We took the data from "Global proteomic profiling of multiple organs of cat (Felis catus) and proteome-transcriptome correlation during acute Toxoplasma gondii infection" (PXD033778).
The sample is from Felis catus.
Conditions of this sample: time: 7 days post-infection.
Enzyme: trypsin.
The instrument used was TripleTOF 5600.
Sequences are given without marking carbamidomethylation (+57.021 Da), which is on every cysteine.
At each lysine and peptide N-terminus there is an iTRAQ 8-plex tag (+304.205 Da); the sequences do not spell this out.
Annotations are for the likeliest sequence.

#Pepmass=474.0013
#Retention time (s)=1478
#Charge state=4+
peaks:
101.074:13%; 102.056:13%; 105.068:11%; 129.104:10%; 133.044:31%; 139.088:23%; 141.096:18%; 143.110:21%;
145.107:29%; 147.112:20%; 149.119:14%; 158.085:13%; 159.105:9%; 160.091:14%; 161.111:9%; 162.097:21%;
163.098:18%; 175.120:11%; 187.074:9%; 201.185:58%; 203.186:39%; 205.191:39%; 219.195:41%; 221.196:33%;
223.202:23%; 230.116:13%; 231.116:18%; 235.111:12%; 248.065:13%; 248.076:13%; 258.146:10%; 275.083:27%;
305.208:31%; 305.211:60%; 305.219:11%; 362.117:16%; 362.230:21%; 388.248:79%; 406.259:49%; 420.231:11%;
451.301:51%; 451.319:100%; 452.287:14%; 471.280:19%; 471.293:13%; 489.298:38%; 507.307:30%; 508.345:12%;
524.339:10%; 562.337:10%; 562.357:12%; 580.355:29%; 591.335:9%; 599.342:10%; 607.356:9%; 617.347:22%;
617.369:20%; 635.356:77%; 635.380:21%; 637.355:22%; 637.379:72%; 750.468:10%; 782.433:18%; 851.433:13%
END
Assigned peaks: 451.319 (y1 +K) | 580.355 (y2 +E) | 637.379 (y3 +G) | 750.468 (y4 +L) | 406.259 (b1 +T) | 507.307 (b2 +T) | 635.356 (b3 +Q) | 782.433 (b4 +F) | 562.357 (y2-H2O) | 489.298 (b2-H2O) | 617.347 (b3-H2O) | 102.056 (imm. E) | 133.044 (imm. C(cam)) | 305.211 (tag ion)
Match: TTQFSCNLGEK
Estimated probability: 99%
Lower-ranked matches: none
Mods: only the fixed ones | Calculated monoisotopic mass: 1891.9923 Da | Bond coverage: 8 of 10 | Precursor neutral mass: 1891.976 Da